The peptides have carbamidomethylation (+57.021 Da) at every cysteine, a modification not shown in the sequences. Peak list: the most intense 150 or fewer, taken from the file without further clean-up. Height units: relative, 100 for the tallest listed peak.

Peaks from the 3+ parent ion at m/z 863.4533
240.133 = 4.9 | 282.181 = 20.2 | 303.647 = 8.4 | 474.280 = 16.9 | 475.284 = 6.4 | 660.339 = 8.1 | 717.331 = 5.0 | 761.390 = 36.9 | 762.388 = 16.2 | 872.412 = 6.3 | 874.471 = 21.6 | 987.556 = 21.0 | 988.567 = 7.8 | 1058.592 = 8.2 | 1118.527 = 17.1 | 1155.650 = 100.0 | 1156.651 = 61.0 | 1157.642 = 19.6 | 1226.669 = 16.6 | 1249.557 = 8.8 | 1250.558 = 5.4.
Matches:
* EEFDKIGAVEMLAPALLTADLWR (prob. 90%)
Formula: C118H186N28O35S | Calculated mass: 2587.3356 Da | Cleavages seen: 10 of 22 | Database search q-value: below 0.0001 | Source protein: Proline--tRNA ligase (proS, Q8DSJ9) | Position in protein: 59-81 | Taxon: Streptococcus mutans | Observed mass: 2587.338 Da
Fragment annotation: y3 at 474.280, y5 at 660.339, y6 at 761.390, y7 at 874.471, y8 at 987.556, y9 at 1058.592, y10 at 1155.650, y11 at 1226.669, b10 at 1118.527, b11 at 1249.557, b8-18 at 872.412, internal-APA at 240.133, internal-LAP at 282.181, y3 isotope at 475.284, y6 isotope at 762.388, y8 isotope at 988.567, y10 isotope at 1156.651, b11 isotope at 1250.558

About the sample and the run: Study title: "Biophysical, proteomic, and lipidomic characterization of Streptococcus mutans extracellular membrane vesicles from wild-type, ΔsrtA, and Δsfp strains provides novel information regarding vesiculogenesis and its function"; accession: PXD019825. The sample under study is from Streptococcus mutans serotype C. Sample conditions: material: cytoplasmic membrane; medium: Terleckyj defined medium; genotype: srtA deletion. Digested with trypsin. Instrument | Q Exactive HF.